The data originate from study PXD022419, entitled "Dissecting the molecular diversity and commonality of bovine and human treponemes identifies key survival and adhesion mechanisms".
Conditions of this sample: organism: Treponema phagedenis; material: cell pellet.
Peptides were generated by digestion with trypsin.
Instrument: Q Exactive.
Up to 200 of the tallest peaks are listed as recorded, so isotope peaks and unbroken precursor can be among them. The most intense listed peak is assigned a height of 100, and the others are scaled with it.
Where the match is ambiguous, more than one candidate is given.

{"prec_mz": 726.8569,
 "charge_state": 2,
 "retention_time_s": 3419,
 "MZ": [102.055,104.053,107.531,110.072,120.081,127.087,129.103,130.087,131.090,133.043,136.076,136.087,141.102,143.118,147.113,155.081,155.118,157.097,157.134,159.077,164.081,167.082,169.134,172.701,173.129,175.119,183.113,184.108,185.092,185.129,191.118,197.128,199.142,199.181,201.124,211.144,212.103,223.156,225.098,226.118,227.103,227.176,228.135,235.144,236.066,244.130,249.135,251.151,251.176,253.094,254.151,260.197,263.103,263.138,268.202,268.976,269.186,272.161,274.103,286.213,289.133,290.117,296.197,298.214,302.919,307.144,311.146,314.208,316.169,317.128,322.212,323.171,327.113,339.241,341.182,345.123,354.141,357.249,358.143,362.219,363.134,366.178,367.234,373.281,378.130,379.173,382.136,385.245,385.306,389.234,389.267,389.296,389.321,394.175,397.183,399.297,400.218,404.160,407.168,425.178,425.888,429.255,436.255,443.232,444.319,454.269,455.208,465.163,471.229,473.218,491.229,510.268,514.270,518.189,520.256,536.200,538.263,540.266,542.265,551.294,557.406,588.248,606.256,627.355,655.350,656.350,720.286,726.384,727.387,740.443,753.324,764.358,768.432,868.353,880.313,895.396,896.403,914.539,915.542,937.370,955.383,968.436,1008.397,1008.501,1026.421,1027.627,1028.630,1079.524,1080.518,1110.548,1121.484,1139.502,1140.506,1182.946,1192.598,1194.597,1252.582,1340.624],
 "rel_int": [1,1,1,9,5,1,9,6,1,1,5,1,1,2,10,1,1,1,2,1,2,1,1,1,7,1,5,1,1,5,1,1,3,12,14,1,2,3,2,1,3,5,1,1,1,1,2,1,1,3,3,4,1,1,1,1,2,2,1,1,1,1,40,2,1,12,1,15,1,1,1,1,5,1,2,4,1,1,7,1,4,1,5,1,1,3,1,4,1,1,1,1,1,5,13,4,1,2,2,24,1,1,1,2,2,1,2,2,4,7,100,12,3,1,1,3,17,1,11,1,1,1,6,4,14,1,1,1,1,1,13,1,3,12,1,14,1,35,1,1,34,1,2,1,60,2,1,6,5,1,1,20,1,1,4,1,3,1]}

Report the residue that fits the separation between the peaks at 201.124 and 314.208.
With a residue mass of 113.084, leucine or isoleucine (L/I) matches the gap of 113.084.

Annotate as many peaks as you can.
- y1, 147.113
- y2, 307.144
- y3, 394.175
- y4, 491.229
- y5, 606.256
- y6, 753.324
- y7, 868.353
- y8, 955.383
- y9, 1026.421
- y10, 1139.502
- y11, 1252.582
- b2, 201.124
- b3, 314.208
- y1-H2O, 129.103
- y1-NH3, 130.087
- y2-H2O, 289.133
- y2-NH3, 290.117
- y4-H2O, 473.218
- y5-H2O, 588.248
- y8-H2O, 937.370
- y10-H2O, 1121.484
- b2-H2O, 183.113
- b3-H2O, 296.197
- a2, 173.129
- a3, 286.213
- int. PS-CO, 157.097
- int. IA-CO, 157.134
- int. AS, 159.077
- int. PS-H2O, 167.082
- int. PS, 185.092
- int. IA, 185.129
- int. LI-CO, 199.181
- int. LI, 227.176
- int. IAS-H2O, 254.151
- int. DF, 263.103
- int. IAS, 272.161
- int. ASD, 274.103
- int. LIA, 298.214
- int. PSC[Carbamidomethyl]-H2O, 327.113
- int. PSC[Carbamidomethyl], 345.123
- int. DFD, 378.130
- int. SLIA, 385.245
- int. SDFD, 465.163
- imm F, 120.081
- imm C(cam), 133.043
- y1-NH3 13C, 131.090
- y10 13C, 1140.506

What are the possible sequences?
{"LSLIASDFDPSC[Carbamidomethyl]K": 0.99}
Another precursor seems to contribute: ATDHIPEMIALIK (2+), giving y2 260.197, y3 373.281, b4 425.178, y4 444.319, b5 538.263, y5 557.406, b7 764.358, b8 895.396, y8 914.539, y9 1027.627, b10 1079.524, b11 1192.598